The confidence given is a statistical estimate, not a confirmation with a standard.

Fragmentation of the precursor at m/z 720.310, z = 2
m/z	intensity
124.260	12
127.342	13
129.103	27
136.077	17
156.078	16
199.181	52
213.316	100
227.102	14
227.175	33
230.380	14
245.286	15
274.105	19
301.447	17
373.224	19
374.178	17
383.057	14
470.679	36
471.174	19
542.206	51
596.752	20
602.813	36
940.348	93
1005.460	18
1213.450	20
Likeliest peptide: ILTGDPGEDPEC(+57.02)H - fairly confident, 85%
Monoisotopic mass: 1438.6035 Da
Intensity explained: 51%
Bond coverage: 4 of 12
Organism: Danio rerio
Observed mass: 1438.605 Da
Matched peaks:
mz,ion
156.078,y1
199.181,a2
227.102,int. PE
227.175,b2
274.105,int. TGD
470.679,y8^2+
471.174,int. EDPE
542.206,y4
940.348,y8
1213.450,y11

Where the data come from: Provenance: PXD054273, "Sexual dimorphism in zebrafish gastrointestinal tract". The sample material stems from Danio rerio. Sample conditions: material: gastrointestinal tract. The digest was prepared with trypsin. MS/MS on Q Exactive HF, fragmentation by HCD.